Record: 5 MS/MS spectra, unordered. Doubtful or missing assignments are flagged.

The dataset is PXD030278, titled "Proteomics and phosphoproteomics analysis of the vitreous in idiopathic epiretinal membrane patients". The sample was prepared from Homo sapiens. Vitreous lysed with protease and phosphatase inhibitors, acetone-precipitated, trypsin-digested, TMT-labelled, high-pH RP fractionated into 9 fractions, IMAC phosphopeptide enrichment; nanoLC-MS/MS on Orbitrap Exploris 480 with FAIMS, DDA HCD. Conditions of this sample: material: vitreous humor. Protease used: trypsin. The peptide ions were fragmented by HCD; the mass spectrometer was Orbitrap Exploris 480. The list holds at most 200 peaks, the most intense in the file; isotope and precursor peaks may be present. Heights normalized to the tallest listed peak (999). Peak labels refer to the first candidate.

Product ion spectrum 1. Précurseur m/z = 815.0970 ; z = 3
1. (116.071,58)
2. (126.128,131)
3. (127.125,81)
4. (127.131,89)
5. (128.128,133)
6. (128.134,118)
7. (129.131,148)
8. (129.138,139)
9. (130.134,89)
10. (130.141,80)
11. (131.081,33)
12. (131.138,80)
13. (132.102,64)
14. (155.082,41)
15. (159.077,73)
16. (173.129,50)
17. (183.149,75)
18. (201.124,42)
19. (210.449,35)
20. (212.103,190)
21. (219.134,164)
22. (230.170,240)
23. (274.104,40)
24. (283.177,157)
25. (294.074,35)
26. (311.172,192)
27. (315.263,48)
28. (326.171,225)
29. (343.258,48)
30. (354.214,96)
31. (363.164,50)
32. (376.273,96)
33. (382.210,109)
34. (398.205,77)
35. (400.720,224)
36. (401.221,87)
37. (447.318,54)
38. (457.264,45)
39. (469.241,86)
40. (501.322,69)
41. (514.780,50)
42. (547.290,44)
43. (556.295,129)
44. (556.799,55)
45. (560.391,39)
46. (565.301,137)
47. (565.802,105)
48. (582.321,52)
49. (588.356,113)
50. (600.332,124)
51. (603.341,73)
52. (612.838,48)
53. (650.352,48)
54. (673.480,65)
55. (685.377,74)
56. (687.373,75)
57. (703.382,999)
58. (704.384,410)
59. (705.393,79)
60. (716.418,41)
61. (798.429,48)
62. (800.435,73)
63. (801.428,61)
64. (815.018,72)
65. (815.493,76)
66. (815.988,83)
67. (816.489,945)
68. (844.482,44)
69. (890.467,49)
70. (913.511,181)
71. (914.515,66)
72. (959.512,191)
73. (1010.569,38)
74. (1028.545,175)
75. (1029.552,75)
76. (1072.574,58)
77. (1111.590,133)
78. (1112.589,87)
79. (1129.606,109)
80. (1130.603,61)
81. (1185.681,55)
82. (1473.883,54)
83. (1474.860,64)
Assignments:
mz,ion
132.102,y1 +L
219.134,y2 +S
600.332,y7
687.373,y8 +S
501.322,b3 +[+229.1629]-VTA
588.356,b4 +S
703.382,b5 +D
800.435,b6 +P
913.511,b7 +L
1028.545,b8 +D
201.124,y2-H2O
582.321,y7-H2O
685.377,b5-H2O
1111.590,b9-H2O
212.103,int PGG
274.104,int ASD
311.172,int PGGV
326.171,int DPL
382.210,int PGGVA
469.241,int PGGVAS
230.170,tag ion
126.128,reporter
127.125,reporter
127.131,reporter
128.128,reporter
128.134,reporter
129.131,reporter
129.138,reporter
130.134,reporter
130.141,reporter
131.138,reporter
704.384,b5 isotope
705.393,b5 2nd isotope
914.515,b7 isotope
1029.552,b8 isotope
1112.589,b9-H2O isotope
Candidate sequences:
1. [+229.1629]-VTASDPLDTLGSEGALSPGGVASL (strong)
Calculated monoisotopic mass: 2442.2693 Da
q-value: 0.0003
Stretches of unproven order: V1-A3, T9-L16, P18-A22

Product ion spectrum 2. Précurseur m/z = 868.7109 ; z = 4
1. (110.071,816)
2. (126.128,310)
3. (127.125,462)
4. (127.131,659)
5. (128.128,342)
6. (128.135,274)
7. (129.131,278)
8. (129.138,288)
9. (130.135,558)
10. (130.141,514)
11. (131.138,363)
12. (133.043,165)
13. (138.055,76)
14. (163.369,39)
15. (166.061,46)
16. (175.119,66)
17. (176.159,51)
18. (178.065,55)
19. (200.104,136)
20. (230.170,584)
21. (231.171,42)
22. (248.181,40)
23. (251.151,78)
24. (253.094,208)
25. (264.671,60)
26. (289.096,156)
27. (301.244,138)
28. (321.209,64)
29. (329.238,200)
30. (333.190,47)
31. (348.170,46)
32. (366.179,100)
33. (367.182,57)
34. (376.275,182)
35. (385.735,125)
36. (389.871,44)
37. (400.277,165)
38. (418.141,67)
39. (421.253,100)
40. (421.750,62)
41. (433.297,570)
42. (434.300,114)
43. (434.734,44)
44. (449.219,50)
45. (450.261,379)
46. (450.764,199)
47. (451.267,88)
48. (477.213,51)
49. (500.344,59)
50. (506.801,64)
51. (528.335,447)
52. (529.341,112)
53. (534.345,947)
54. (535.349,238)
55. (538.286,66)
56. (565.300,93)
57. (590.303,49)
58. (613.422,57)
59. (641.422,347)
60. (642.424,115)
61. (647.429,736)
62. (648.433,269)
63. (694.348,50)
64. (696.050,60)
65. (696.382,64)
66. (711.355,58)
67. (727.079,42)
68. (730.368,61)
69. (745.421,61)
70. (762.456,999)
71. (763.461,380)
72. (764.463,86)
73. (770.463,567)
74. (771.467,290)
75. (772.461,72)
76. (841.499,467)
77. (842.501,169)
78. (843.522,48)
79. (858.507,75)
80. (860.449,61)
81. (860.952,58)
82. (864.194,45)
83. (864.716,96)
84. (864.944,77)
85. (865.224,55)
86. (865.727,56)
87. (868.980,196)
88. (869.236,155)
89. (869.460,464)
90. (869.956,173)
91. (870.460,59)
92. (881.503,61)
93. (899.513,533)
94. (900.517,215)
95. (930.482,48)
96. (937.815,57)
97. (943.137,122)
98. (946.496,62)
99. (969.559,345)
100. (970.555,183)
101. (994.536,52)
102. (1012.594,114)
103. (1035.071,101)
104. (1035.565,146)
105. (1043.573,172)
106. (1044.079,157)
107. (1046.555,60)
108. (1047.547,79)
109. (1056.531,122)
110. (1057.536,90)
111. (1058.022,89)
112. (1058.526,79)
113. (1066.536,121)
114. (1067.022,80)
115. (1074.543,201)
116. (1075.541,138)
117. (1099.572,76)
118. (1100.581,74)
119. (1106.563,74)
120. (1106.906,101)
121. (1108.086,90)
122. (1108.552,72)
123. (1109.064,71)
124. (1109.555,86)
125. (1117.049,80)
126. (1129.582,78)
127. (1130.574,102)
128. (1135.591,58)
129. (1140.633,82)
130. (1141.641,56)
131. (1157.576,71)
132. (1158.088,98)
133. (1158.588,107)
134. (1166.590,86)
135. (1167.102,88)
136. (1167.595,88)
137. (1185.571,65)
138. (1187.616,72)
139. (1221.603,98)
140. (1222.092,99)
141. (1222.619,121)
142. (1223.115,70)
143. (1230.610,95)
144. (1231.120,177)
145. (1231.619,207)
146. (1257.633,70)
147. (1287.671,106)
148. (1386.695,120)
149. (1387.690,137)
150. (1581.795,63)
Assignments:
mz,ion
376.275,y1 +K[+229.1629]
433.297,y2 +G
534.345,y3 +T
647.429,y4 +I
762.456,y5 +D
899.513,y6 +H
450.261,y6^2+
1012.594,y7 +I
506.801,y7^2+
1043.573,y14^2+
696.050,y14^3+
1108.086,y15^2+ +E
329.238,b1 +[+229.1629]-V
400.277,b2 +A
528.335,b3 +Q
641.422,b4 +L
770.463,b5 +E
841.499,b6 +A
969.559,b7 +Q
1129.582,b8 +C[+57.0215]
1257.633,b9 +Q
1386.695,b10 +E
1066.536,b14^2+
1117.049,b15^2+ +T
1166.590,b16^2+ +V
1230.610,b17^2+ +Q
745.421,y5-NH3
881.503,y6-H2O
1035.071,y14-NH3^2+
1099.572,y15-NH3^2+
1058.022,b14-NH3^2+
1108.552,b15-NH3^2+
1157.576,b16-H2O^2+
1221.603,b17-H2O^2+
301.244,a1
500.344,a3
613.422,a4
864.194,p-H2O^4+
200.104,int AQ
251.151,int IH
253.094,int HD
289.096,int QC[+57.0215]
366.179,int IHD
418.141,int C[+57.0215]QE
110.071,immonium H
133.043,immonium C(cam)
230.170,tag ion
126.128,reporter
127.125,reporter
127.131,reporter
128.128,reporter
128.135,reporter
129.131,reporter
129.138,reporter
130.135,reporter
130.141,reporter
131.138,reporter
434.300,y2 isotope
450.764,y6^2+ isotope
451.267,y6^2+ 2nd isotope
529.341,b3 isotope
535.349,y3 isotope
642.424,b4 isotope
648.433,y4 isotope
696.382,y14^3+ isotope
763.461,y5 isotope
764.463,y5 2nd isotope
771.467,b5 isotope
842.501,b6 isotope
900.517,y6 isotope
970.555,b7 isotope
1035.565,y14-NH3^2+ isotope
1044.079,y14^2+ isotope
1058.526,b14-NH3^2+ isotope
1231.120,b17^2+ isotope
1231.619,b17^2+ 2nd isotope
1387.690,b10 isotope
Candidate sequences:
1. [+229.1629]-VAQLEAQC[+57.0215]QEP[+15.9949]C[+57.0215]K[+229.1629]DTVQIHDITGK[+229.1629] (moderate)

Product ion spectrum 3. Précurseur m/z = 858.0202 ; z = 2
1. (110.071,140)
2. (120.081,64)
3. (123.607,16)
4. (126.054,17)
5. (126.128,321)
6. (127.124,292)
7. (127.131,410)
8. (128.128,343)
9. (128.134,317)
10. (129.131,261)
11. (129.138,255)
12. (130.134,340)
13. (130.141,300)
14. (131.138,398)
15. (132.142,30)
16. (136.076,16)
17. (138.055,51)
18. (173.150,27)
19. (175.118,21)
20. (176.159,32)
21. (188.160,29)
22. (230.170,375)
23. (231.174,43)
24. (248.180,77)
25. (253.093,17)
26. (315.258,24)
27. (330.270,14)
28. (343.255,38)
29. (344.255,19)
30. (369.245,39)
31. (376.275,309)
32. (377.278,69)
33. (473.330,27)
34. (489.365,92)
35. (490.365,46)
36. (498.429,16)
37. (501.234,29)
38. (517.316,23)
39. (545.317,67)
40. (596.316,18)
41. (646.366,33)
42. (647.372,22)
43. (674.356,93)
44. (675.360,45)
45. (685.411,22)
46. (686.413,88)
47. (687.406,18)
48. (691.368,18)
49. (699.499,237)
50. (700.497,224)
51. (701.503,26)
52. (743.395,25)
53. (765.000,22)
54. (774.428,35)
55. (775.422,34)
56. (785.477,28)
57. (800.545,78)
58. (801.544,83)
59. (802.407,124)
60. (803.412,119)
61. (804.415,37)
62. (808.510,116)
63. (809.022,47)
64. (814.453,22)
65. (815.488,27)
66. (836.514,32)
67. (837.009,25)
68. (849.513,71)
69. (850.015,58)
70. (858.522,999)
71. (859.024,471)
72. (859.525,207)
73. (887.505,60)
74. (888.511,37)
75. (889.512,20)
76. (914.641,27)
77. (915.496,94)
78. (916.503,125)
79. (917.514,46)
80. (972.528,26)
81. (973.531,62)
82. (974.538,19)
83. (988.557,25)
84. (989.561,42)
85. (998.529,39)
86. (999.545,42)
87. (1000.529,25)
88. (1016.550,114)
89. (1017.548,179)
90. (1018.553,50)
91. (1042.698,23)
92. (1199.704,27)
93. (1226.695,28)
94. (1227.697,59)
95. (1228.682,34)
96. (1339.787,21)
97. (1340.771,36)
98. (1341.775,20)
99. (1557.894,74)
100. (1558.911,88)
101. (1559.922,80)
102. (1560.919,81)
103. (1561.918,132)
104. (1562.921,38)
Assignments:
mz,ion
376.275,y1 +K[+229.1629]
489.365,y2 +I
699.499,y4 +PL
800.545,y5 +T
545.317,b2 +[+229.1629]-SK[+100.0160]
674.356,b3 +E
802.407,b4 +Q
915.496,b5 +L
1016.550,b6 +T
1226.695,b8 +PL
1339.787,b9 +I
998.529,b6-H2O
517.316,a2
646.366,a3
887.505,a5
988.557,a6
849.513,p-NH3^2+
230.170,tag ion
126.128,reporter
127.124,reporter
127.131,reporter
128.128,reporter
128.134,reporter
129.131,reporter
129.138,reporter
130.134,reporter
130.141,reporter
131.138,reporter
132.142,reporter isotope
231.174,tag ion isotope
377.278,y1 isotope
490.365,y2 isotope
647.372,a3 isotope
675.360,b3 isotope
803.412,b4 isotope
804.415,b4 2nd isotope
850.015,p-NH3^2+ isotope
888.511,a5 isotope
889.512,a5 2nd isotope
Candidate sequences:
1. [+229.1629]-SK[+100.0160]EQLTPLIK[+229.1629] (strong)
Calculated monoisotopic mass: 1714.0282 Da
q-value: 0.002
Stretches of unproven order: S1-K2, P7-L8

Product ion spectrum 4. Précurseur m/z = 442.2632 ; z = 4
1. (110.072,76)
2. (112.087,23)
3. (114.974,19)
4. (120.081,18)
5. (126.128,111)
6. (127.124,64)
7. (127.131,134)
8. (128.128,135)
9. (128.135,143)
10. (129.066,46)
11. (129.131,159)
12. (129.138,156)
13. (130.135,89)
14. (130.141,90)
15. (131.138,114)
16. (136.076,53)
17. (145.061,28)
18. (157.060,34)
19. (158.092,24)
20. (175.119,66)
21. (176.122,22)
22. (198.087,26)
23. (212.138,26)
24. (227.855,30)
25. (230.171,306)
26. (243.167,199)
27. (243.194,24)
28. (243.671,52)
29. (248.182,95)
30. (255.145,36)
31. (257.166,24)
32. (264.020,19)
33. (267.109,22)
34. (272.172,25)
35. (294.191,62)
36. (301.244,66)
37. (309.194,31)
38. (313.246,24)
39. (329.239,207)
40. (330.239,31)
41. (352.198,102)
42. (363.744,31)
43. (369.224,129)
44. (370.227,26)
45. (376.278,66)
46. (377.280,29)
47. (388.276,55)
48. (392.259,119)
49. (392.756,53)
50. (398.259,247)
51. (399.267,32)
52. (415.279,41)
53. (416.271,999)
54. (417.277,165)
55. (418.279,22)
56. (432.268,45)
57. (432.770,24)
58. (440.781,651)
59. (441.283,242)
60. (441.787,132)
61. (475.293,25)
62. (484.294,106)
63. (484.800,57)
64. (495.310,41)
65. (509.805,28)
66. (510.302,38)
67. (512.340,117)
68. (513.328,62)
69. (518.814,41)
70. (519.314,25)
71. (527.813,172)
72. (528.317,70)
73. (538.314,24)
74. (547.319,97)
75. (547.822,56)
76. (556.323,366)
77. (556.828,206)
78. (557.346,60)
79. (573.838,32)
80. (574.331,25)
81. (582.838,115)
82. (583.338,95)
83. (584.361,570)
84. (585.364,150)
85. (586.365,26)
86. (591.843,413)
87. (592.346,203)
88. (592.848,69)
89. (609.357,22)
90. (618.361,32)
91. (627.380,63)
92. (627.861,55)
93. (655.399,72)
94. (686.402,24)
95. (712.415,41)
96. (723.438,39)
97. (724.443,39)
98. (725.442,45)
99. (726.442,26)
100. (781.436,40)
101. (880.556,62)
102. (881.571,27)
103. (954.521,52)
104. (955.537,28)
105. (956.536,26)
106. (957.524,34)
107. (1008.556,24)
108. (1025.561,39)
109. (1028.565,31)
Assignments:
mz,ion
175.119,y1 +R
272.172,y2 +P
369.224,y3 +P
363.744,y4^2+ +K[+229.1629]
392.259,y5^2+ +G
880.556,y6 +P
294.191,y6^3+
484.294,y7^2+ +S
527.813,y8^2+ +S
556.323,y9^2+ +G
591.843,y10^2+ +A
329.239,b1 +[+229.1629]-V
416.271,b2 +S
513.328,b3 +P
584.361,b4 +A
655.399,b5 +A
712.415,b6 +G
158.092,y1-NH3
255.145,y2-NH3
352.198,y3-NH3
432.268,y6-NH3^2+
475.293,y7-H2O^2+
518.814,y8-H2O^2+
547.319,y9-H2O^2+
582.838,y10-H2O^2+
618.361,y11-H2O^2+
398.259,b2-H2O
495.310,b3-H2O
781.436,b7-H2O
301.244,a1
388.276,a2
129.066,int AG
145.061,int GS
512.340,int PGK[+229.1629]
112.087,immonium R-NH3
230.171,tag ion
126.128,reporter
127.124,reporter
127.131,reporter
128.128,reporter
128.135,reporter
129.131,reporter
129.138,reporter
130.135,reporter
130.141,reporter
131.138,reporter
176.122,y1 isotope
330.239,b1 isotope
370.227,y3 isotope
392.756,y5^2+ isotope
417.277,b2 isotope
418.279,b2 2nd isotope
432.770,y6-NH3^2+ isotope
484.800,y7^2+ isotope
519.314,y8-H2O^2+ isotope
528.317,y8^2+ isotope
547.822,y9-H2O^2+ isotope
556.828,y9^2+ isotope
583.338,y10-H2O^2+ isotope
585.364,b4 isotope
586.365,b4 2nd isotope
592.346,y10^2+ isotope
592.848,y10^2+ 2nd isotope
Candidate sequences:
1. [+229.1629]-VSPAAGSSPGK[+229.1629]PPR (very strong)
Calculated monoisotopic mass: 1765.0252 Da
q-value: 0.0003
Stretches of unproven order: none

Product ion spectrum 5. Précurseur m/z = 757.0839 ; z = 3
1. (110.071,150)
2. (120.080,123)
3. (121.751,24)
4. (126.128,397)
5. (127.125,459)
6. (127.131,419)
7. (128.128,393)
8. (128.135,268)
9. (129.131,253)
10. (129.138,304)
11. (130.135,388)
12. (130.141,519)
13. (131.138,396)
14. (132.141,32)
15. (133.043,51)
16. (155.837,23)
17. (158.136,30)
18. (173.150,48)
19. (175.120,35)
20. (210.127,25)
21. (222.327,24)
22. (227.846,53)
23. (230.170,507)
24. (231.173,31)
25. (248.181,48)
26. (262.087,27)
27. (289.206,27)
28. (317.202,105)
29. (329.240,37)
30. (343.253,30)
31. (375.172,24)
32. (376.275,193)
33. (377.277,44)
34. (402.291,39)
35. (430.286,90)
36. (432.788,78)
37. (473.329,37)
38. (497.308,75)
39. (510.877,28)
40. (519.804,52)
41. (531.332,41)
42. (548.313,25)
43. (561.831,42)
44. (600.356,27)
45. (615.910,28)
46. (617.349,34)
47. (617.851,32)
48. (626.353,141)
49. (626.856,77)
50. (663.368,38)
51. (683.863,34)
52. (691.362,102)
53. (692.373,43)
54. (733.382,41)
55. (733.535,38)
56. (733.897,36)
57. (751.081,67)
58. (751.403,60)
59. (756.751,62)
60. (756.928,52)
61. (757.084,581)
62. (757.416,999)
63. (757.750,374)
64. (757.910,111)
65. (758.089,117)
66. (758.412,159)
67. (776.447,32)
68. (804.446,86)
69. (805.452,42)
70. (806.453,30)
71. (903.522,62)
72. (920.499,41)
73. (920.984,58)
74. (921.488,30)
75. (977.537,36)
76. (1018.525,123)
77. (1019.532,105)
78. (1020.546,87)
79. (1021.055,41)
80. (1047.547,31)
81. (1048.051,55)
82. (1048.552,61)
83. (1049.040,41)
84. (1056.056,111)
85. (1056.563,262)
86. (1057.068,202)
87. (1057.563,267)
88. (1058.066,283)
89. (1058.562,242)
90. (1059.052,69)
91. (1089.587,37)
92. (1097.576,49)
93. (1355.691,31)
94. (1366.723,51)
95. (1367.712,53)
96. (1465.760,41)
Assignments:
mz,ion
376.275,y1 +K[+229.1629]
733.535,y2 +K[+229.1629]
432.788,y3^2+ +M
497.308,y4^2+ +E
561.831,y5^2+ +E
626.353,y6^2+ +E
1366.723,y7 +D
683.863,y7^2+
317.202,b1 +[+229.1629]-S
430.286,b2 +I
531.332,b3 +T
691.362,b4 +C[+57.0215]
804.446,b5 +L
903.522,b6 +V
1018.525,b7 +D
617.349,y6-H2O^2+
289.206,a1
402.291,a2
663.368,a4
776.447,a5
751.081,p-H2O^3+
751.403,p-NH3^3+
757.084,p^3+
133.043,immonium C(cam)
230.170,tag ion
126.128,reporter
127.125,reporter
127.131,reporter
128.128,reporter
128.135,reporter
129.131,reporter
129.138,reporter
130.135,reporter
130.141,reporter
131.138,reporter
132.141,reporter isotope
231.173,tag ion isotope
377.277,y1 isotope
617.851,y6-H2O^2+ isotope
626.856,y6^2+ isotope
757.416,p^3+ isotope
757.750,p^3+ 2nd isotope
758.089,p^3+ 3rd isotope
805.452,b5 isotope
806.453,b5 2nd isotope
1019.532,b7 isotope
Candidate sequences:
1. [+229.1629]-SITC[+57.0215]LVDEEEMK[+229.1629]K[+229.1629] (very strong)
Calculated monoisotopic mass: 2268.2314 Da
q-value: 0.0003
Stretches of unproven order: none